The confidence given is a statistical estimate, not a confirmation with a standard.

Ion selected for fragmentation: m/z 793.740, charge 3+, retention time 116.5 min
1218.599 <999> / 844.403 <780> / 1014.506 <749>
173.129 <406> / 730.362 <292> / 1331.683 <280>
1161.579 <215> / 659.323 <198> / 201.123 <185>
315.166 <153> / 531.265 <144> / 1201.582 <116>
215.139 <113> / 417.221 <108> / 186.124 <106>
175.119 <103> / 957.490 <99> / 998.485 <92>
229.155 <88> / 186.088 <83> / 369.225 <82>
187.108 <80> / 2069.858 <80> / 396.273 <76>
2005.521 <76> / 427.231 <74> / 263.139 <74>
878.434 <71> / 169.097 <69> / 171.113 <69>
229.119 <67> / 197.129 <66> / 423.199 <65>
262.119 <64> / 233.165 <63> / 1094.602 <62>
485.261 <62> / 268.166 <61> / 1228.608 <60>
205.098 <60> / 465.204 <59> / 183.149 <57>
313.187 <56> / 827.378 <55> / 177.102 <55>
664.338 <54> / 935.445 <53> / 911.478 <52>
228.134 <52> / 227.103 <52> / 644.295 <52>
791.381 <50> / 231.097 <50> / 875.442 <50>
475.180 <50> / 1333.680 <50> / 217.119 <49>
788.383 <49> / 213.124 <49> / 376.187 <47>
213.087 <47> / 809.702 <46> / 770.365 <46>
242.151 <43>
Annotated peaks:
  175.12 y1
  417.22 y3
  531.27 y4
  659.32 y5
  730.36 y6
  844.40 y7
  957.49 y8
  1014.51 y9
  1161.58 y10
  1218.60 y11
  1331.68 y12
  201.12 b2
  315.17 b3
  788.38 b8
  935.45 b9
  827.38 y7-NH3
  1201.58 y11-NH3
  770.37 b8-H2O
  173.13 a2
  171.11 int. LG
  177.10 int. GF-CO
  186.09 int. NA
  205.10 int. GF
  228.13 int. IN
  229.12 int. DL
  262.12 int. GFG
  376.19 int. DLF
  427.23 int. INAQ
Best candidate: SINASSDLFLLGFGINAQNNQR
Match probability: 0.99
Modifications: none
Formula: C103H163N31O34
Explained intensity: 71%
Measured neutral mass: 2378.198 Da
Specificity: one end was not made by the enzyme
Order taken from the database: S1-I2, A4-L8, N20-Q21

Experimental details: Digestion was done with trypsin. MS used: Q Exactive.